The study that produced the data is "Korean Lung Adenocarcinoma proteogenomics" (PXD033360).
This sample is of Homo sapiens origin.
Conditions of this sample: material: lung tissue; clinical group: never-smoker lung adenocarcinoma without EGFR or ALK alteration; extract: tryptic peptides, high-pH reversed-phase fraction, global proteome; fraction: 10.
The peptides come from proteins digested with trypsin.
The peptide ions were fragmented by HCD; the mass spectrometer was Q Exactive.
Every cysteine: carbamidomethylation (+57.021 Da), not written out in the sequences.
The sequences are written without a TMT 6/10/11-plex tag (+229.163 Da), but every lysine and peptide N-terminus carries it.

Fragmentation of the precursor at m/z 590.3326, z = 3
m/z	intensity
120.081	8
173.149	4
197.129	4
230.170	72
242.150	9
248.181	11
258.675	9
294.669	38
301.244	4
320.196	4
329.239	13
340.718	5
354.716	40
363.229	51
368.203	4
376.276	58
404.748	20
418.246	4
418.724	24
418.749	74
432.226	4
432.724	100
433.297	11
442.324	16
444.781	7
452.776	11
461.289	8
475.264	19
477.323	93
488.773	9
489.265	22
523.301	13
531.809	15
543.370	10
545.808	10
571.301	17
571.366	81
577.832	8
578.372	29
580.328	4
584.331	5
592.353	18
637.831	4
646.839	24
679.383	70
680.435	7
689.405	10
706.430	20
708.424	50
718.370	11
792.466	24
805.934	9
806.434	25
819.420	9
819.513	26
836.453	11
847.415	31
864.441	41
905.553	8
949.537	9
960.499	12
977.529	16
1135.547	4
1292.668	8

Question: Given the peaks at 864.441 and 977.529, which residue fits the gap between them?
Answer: Gap: 113.088 | Match: leucine or isoleucine (L/I) | Residue mass: 113.084

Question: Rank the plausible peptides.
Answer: SRDFEIISDTK
P(correct): 0.99
Competing matches: none found

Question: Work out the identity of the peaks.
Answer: 376.276 [y(1)] | 477.323 [y(2)] | 592.353 [y(3)] | 679.383 [y(4)] | 792.466 [y(5)] | 905.553 [y(6)] | 294.669 [b(3)++] | 368.203 [b(4)++] | 864.441 [b(5)] | 432.724 [b(5)++] | 977.529 [b(6)] | 489.265 [b(6)++] | 545.808 [b(7)++] | 1292.668 [b(9)] | 646.839 [b(9)++] | 571.301 [b(3)-NH3] | 718.370 [b(4)-NH3] | 847.415 [b(5)-NH3] | 960.499 [b(6)-NH3] | 637.831 [b(9)-H2O++] | 584.331 [precursor-H2O+++] | 120.081 [F immonium] | 230.170 [cleaved tag]